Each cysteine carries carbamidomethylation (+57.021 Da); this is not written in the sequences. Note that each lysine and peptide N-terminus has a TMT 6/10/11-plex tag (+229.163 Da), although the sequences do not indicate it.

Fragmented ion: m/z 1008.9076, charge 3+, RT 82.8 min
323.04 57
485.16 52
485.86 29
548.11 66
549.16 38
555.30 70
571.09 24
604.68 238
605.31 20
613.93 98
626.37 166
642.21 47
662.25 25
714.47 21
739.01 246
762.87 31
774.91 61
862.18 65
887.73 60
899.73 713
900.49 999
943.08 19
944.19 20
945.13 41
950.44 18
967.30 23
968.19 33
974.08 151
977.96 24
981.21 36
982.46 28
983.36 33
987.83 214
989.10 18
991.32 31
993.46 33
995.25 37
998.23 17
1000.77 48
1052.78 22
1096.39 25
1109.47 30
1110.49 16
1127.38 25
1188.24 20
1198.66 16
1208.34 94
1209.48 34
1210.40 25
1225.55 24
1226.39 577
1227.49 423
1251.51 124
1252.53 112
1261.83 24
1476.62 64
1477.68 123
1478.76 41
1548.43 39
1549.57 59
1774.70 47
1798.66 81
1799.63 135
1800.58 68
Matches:
* GAAAAAAGQAGTVPPGAPGAPPLPGMAIVK, 90%
Calculated mass: 3023.6996 Da; Intensity explained: 44%; Bonds covered: 7 of 29; Taxon: Mus musculus; Observed mass: 3023.701 Da; Residues whose order the peaks leave open: G1-A5, A6-T12, P14-G16, P18-A20, P21-L23, P24-K30
Explained peaks:
944.19 y7
1251.51 y10 +PPL
626.37 y10++
1476.62 y13 +PGA
1798.66 y17
900.49 y17++
571.09 b5
1127.38 b12
1226.39 b13 +V
1477.68 b16 +PPG
1548.43 b17 +A
1208.34 b13-H2O
739.01 y13++ or b16++
1252.53 y10 13C
1478.76 b16 13C

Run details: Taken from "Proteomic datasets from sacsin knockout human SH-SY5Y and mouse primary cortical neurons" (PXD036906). Source species: Mus musculus. The proteins had been digested by trypsin. Fragmentation mode: CID. Low-resolution MS/MS; allow 0.5 m/z on fragment masses.